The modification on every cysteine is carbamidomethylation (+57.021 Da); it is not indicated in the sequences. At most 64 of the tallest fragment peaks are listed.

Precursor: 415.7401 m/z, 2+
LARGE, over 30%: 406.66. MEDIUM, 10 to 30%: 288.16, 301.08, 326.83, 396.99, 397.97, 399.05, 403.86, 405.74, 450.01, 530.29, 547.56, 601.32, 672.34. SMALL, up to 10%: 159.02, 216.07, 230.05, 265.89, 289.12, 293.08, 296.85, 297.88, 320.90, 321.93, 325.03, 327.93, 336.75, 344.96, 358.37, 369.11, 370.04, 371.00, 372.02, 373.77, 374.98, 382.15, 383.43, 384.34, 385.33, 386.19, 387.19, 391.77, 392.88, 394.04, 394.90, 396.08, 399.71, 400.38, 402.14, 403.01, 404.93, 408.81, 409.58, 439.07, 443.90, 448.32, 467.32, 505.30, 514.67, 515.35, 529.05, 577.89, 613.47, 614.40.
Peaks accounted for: 159.02 -> b2; 230.05 -> b3; 288.16 -> y2; 301.08 -> b4; 406.66 -> precursor-H2O^2; 530.29 -> y4; 601.32 -> y5; 672.34 -> y6
Rank 1: TGAALEIR
Confidence: 90%
Could also be: nothing close
Modifications: none; Chemical formula: C35H63N11O12; Calculated monoisotopic mass: 829.4658 Da; Precursor error: -0.1 ppm; Cleavages seen: 4 of 7; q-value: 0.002; Species: Mus musculus; Observed mass: 829.466 Da; Order not fixed by the main ion series: T1-G2, L5-E6, I7-R8

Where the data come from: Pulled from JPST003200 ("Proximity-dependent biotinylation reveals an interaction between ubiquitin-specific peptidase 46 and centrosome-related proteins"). In terms of species, the sample is from Mus musculus. Recorded for this sample: strain: Neuro2a; material: cells; treatment: biotin; extract: streptavidin pull-down, SDS-PAGE gel slice, in-gel trypsin digest; method: nanoLC C18, LTQ-Orbitrap Velos Pro, data-dependent CID. Protein digestion was performed with trypsin. Fragment tolerance: 0.5 m/z.